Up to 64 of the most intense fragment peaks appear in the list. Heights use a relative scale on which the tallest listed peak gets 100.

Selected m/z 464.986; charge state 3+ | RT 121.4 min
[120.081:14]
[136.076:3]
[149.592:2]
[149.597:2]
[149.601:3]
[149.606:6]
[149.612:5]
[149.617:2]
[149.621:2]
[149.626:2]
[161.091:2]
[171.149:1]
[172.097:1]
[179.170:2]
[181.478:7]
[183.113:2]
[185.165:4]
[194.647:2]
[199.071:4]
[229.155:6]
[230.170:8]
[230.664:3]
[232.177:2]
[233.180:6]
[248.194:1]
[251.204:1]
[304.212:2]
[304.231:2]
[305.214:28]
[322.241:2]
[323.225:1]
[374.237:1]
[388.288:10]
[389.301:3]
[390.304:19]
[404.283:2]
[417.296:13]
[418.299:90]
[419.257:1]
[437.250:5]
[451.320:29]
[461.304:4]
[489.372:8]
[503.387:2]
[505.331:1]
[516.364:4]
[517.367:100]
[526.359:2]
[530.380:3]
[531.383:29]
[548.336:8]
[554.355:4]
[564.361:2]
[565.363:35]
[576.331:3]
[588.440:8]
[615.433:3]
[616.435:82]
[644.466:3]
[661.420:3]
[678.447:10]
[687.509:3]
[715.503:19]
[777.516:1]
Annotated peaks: y1 +K(tmtpro) (451.320), y2 +N (565.363), y3 +L (678.447), y4 +V (777.516), b1 +(tmtpro)-L (418.299), b2 +V (517.367), b3 +V (616.435), b4 +V (715.503), y2-NH3 (548.336), y3-NH3 (661.420), a1 (390.304), a2 (489.372), a3 (588.440), a4 (687.509), tag ion (305.214)
Proposed sequence: (tmtpro)-LVVVLNK(tmtpro), 98%
Calculated mass: 1391.9361 Da
Explained intensity: 69%
Backbone bonds with an ion: 6 of 6
Residues whose order the peaks leave open: none

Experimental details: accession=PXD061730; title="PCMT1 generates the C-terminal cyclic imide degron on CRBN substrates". The study covers Homo sapiens and Mus musculus. Experimental condition: run type: fraction series; material: hippocampus; tmt channels: wild type and Crbn knockout mice (4 each); fraction: 14. The digesting enzyme was trypsin. The instrument in this experiment was Orbitrap Eclipse; ions were fragmented by HCD.